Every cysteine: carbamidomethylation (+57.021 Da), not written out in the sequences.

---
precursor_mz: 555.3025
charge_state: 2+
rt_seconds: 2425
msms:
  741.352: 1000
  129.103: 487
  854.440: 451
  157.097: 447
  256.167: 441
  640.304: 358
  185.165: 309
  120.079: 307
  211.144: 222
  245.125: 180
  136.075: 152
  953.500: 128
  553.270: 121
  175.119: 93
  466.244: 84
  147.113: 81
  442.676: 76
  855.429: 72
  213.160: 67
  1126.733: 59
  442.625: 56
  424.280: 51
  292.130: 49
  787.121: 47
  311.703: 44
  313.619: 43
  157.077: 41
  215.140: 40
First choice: GVVITSSGFSR (secure, 99%)
Modifications: none; Theoretical neutral mass: 1108.5877 Da; Error: +2.5 ppm; Share of listed intensity explained: 83%; Bond coverage: 7 of 10
Fragment matches:
- 741.352: y7
- 129.103: a2
- 854.440: y8
- 157.097: b2
- 256.167: b3
- 640.304: y6
- 185.165: int. VI-CO
- 120.079: Imm-F
- 245.125: y2-NH3
- 953.500: y9
- 553.270: y5
- 175.119: y1
- 466.244: y4
- 213.160: int. VI
- 292.130: int. SGF
- 215.140: int. IT

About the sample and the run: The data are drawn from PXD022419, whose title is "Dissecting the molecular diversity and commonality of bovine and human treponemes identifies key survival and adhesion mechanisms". Proteolysis was carried out with trypsin. The peptides were measured on Q Exactive.